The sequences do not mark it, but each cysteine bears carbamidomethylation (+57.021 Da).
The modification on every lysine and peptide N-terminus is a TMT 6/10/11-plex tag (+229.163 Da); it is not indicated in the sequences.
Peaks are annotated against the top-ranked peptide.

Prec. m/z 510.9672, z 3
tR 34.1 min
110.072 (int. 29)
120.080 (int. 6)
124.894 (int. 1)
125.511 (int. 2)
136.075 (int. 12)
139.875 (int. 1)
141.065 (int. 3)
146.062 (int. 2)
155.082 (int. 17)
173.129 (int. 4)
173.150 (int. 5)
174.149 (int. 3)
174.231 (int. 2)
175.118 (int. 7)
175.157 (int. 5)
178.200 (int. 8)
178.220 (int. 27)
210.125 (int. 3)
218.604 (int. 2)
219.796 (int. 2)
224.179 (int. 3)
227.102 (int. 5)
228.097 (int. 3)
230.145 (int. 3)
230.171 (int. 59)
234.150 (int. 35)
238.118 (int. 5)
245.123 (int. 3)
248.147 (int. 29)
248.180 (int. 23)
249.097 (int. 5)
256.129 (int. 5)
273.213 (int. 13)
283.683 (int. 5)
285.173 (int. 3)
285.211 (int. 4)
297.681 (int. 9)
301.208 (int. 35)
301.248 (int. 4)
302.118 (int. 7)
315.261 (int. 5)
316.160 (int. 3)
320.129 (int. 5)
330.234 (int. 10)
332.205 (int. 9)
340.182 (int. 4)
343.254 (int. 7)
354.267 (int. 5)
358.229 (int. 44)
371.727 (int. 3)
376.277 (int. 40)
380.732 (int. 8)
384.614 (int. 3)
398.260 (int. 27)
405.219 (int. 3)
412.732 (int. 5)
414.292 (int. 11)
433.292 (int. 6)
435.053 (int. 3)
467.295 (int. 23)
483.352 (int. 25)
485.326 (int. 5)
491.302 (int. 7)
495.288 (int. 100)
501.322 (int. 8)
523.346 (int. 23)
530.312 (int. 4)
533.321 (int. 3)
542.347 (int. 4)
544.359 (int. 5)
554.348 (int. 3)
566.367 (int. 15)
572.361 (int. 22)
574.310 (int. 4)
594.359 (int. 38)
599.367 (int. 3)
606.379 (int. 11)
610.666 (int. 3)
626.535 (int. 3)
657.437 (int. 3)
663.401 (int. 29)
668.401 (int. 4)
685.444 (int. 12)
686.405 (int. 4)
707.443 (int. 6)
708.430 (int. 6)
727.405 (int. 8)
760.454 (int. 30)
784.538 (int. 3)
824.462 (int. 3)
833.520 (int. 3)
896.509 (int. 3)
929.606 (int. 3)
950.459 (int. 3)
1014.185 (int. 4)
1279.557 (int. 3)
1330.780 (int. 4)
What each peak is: 495.288 b2 | 230.171 cleaved tag | 358.229 b1 | 376.277 y1 | 594.359 b3 | 760.454 y5-CH4SO | 248.147 b2^2 | 110.072 imm. H | 663.401 y4-CH4SO | 523.346 y2 | 467.295 a2 | 566.367 a3 | 606.379 y3-CH4SO | 330.234 a1 | 297.681 b3^2 | 380.732 y5-CH4SO^2 | 727.405 y4 | 302.118 int(PGM(ox)) | 707.443 b4 | 120.080 imm. F | 412.732 y5^2 | 824.462 y5
Potential peptides:
1. QHVIPGM(ox)FK	0.99
Calculated monoisotopic mass: 1529.8794 Da | Intensity explained: 51% | Protein: Cytoplasmic aconitate hydratase (Aco1, P28271) | Observed mass: 1529.880 Da

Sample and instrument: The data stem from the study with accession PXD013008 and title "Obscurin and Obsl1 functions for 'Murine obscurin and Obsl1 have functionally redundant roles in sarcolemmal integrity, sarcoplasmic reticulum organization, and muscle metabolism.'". Derived from Mus musculus. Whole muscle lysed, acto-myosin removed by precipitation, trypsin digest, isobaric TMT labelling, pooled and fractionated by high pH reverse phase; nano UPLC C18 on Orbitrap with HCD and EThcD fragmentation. Digestion of the proteins employed trypsin. Precursors were fragmented using HCD; instrument: LTQ Orbitrap Elite.